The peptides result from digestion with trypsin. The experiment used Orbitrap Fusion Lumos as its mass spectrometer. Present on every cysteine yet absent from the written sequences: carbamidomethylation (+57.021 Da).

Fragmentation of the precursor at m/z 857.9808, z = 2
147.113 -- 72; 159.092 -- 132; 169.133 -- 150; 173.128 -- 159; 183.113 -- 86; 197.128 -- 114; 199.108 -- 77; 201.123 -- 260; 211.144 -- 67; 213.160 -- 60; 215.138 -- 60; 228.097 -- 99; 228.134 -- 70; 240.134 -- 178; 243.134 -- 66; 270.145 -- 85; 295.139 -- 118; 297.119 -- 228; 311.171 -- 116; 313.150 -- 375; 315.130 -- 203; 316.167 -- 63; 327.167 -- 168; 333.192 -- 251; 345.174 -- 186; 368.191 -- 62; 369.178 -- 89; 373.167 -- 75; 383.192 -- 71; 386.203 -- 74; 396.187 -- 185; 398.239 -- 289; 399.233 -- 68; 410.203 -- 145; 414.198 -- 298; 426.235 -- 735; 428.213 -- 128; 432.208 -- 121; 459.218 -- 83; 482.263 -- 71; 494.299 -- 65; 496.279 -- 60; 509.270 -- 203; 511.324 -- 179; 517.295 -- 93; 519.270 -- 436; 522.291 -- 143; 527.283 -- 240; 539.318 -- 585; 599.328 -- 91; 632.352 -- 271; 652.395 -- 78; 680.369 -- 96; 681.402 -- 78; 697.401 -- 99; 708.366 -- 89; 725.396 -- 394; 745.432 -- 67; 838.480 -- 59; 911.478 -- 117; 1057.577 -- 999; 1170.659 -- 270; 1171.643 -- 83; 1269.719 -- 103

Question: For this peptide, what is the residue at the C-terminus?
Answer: Lysine, i.e. K.

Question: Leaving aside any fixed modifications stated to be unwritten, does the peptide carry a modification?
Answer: The answer is no.

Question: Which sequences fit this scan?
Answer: LSGSTVIPTNILWWK
Confidence in the match: 0.99

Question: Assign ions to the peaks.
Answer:
- y8, 1057.58
- int IPTN, 426.24
- int PTNIL, 539.32
- y3, 519.27
- int PTNILW, 725.40
- int PTN, 313.15
- y4, 632.35
- y9, 1170.66
- b2, 201.12
- y2, 333.19
- b6-H2O, 527.28
- b4, 345.17
- b3-H2O, 240.13
- b4-H2O, 327.17
- a2, 173.13
- immonium W, 159.09
- b5-H2O, 428.21
- int PTN-H2O, 295.14
- y10, 1269.72
- int ILWW, 599.33
- b2-H2O, 183.11
- y1, 147.11
- y5, 745.43
- y2-NH3, 316.17
- b9-H2O, 838.48

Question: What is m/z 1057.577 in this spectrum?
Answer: Peak m/z 1057.577 -> y8: the last 8 residues (PTNILWWK), charge 1+.